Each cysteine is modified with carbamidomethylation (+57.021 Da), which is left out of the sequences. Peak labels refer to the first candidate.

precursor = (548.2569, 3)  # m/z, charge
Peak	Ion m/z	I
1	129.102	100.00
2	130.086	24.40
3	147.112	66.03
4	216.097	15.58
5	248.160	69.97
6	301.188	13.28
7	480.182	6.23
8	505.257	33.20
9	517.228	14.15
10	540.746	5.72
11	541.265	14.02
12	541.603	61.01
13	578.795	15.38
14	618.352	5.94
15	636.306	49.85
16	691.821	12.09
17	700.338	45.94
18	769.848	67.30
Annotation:
129.102,y1-H2O+
130.086,y1-NH3+
147.112,y1+
216.097,a2+
301.188,y3+
578.795,y11++
636.306,y12++
691.821,y13-NH3++
700.338,y13++
Best candidate: NEQDAGRDTAHFGPK
Confidence in the match: 90%
Chemical formula: C68H103N23O25
Precursor error: -0.4 ppm
Intensity explained: 55%
Order not fixed by the main ion series: N1-E2, A5-F12, G13-P14

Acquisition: organism=Pseudomonas putida KT2440. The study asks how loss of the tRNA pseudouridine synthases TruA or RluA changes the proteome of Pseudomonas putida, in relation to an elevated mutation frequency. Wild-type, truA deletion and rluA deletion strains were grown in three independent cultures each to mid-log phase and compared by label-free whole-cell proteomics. The digestion used trypsin. Instrument of acquisition: LTQ Orbitrap XL.